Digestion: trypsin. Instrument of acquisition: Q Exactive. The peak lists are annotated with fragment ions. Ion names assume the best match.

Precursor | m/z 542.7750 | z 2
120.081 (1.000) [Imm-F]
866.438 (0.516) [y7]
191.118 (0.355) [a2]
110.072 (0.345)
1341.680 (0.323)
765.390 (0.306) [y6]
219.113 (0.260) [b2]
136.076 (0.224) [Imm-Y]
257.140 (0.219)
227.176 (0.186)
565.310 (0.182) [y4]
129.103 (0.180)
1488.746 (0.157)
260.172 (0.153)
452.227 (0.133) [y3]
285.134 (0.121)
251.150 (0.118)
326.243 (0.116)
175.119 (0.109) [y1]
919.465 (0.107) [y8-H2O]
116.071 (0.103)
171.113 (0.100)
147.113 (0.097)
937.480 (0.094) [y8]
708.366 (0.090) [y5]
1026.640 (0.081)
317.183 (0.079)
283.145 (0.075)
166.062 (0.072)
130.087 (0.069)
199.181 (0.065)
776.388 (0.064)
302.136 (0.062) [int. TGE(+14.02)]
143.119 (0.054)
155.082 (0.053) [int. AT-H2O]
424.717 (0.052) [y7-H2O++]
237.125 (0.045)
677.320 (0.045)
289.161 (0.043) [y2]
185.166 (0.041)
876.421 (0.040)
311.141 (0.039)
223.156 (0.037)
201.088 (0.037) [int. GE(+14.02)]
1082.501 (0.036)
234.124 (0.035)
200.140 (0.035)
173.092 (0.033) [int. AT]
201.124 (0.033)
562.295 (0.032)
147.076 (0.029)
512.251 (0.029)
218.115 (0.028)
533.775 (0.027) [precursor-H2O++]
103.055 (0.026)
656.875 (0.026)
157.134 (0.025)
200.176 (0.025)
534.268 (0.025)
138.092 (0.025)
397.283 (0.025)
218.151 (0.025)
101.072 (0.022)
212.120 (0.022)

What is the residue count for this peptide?
Length: 9 residues.

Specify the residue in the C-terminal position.
Arginine (R).

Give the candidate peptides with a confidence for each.
FATGE(+14.02)LYNR
Estimated confidence: 90%

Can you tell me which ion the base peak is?
The peak at m/z 120.081 is assigned to Imm-F, which represents the immonium ion of phenylalanine.

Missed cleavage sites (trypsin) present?
No.

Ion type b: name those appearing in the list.
b2.

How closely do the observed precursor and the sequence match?
Error in ppm: +0.5 (calculated m/z 542.7747).